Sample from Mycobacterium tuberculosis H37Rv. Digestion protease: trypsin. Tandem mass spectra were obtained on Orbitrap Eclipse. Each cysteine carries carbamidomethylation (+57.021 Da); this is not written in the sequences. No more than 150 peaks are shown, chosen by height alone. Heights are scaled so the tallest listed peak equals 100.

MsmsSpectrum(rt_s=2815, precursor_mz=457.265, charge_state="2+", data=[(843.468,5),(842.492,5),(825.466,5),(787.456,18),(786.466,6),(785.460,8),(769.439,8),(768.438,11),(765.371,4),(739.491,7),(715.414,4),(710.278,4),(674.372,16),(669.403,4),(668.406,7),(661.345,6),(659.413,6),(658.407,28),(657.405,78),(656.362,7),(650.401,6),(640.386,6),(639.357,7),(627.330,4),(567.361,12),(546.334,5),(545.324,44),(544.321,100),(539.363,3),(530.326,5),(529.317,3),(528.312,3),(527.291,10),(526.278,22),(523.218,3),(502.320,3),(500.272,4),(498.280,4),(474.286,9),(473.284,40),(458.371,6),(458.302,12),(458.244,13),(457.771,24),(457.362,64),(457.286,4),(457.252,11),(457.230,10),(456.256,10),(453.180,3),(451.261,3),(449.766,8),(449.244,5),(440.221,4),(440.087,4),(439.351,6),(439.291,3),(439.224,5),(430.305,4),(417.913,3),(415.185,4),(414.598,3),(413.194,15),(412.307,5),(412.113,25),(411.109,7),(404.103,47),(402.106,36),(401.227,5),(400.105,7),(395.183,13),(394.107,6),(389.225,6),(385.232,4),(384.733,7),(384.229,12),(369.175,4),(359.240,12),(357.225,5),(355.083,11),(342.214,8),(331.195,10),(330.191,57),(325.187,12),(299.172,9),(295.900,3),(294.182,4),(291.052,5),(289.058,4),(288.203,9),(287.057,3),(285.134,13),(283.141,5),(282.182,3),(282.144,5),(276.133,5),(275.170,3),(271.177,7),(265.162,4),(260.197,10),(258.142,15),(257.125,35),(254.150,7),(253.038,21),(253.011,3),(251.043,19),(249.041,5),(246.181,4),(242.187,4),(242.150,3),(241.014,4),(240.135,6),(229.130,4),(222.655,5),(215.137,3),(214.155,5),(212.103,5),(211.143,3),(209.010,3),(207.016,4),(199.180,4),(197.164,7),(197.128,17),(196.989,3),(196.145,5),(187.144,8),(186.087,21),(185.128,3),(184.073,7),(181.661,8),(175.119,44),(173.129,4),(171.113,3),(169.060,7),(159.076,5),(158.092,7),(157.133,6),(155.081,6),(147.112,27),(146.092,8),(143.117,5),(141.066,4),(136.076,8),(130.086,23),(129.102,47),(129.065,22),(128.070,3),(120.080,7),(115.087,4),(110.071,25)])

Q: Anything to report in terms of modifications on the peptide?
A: Modifications to report: none.

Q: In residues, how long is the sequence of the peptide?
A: 9 amino acid residues.

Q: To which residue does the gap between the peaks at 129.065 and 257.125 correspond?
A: The spacing of 128.060 matches glutamine (Q), whose residue mass is 128.059.

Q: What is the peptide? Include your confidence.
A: AGQLANALR
Certainty: 99%

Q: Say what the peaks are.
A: 175.119: y1 | 288.203: y2 | 359.240: y3 | 473.284: y4 | 544.321: y5 | 657.405: y6 | 785.460: y7 | 842.492: y8 | 129.065: b2 | 257.125: b3 | 158.092: y1-NH3 | 271.177: y2-NH3 | 342.214: y3-NH3 | 527.291: y5-NH3 | 768.438: y7-NH3 | 229.130: a3 | 299.172: internal GQL | 474.286: y4 isotope | 545.324: y5 isotope | 658.407: y6 isotope | 659.413: y6 2nd isotope | 769.439: y7-NH3 isotope | 786.466: y7 isotope

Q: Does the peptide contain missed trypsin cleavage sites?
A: No site was missed.